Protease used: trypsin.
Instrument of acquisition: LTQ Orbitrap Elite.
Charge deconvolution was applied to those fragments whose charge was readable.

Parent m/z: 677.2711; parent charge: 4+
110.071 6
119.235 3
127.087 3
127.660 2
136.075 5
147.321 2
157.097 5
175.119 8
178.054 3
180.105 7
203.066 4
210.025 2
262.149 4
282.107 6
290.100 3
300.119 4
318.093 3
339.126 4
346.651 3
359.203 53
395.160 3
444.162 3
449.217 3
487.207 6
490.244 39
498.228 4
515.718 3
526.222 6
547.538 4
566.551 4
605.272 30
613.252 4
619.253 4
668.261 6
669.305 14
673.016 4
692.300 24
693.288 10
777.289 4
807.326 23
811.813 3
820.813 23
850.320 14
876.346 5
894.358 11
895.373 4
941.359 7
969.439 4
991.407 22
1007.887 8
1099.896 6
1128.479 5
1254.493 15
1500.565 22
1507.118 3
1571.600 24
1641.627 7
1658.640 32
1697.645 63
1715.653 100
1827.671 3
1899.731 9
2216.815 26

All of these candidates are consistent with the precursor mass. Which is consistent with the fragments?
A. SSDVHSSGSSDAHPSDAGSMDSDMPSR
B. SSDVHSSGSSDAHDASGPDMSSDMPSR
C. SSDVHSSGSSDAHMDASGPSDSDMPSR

Result: C, SSDVHSSGSSDAHMDASGPSDSDMPSR.

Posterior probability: 0.99
Peak labels: [(175.119, "y1"), (262.149, "y2"), (359.203, "y3"), (180.105, "y3++"), (490.244, "y4"), (605.272, "y5"), (692.300, "y6"), (346.651, "y6++"), (807.326, "y7"), (894.358, "y8"), (991.407, "y9"), (290.100, "b3"), (526.222, "b5"), (613.252, "b6"), (1254.493, "b13"), (1500.565, "b15"), (1571.600, "b16"), (1658.640, "b17"), (1715.653, "b18"), (1899.731, "b20"), (1007.887, "b21++"), (2216.815, "b23"), (395.160, "y7-H2O++"), (876.346, "y8-H2O"), (487.207, "y9-H2O++"), (515.718, "y10-H2O++"), (777.289, "b16-H2O++"), (820.813, "b17-H2O++"), (1697.645, "b18-H2O"), (941.359, "b20-H2O++"), (1099.896, "b23-H2O++"), (498.228, "a5"), (673.016, "precursor-NH3++++"), (203.066, "internal-SD"), (282.107, "internal-PSD-H2O"), (300.119, "internal-PSD"), (318.093, "internal-DSD"), (110.071, "imm. H")]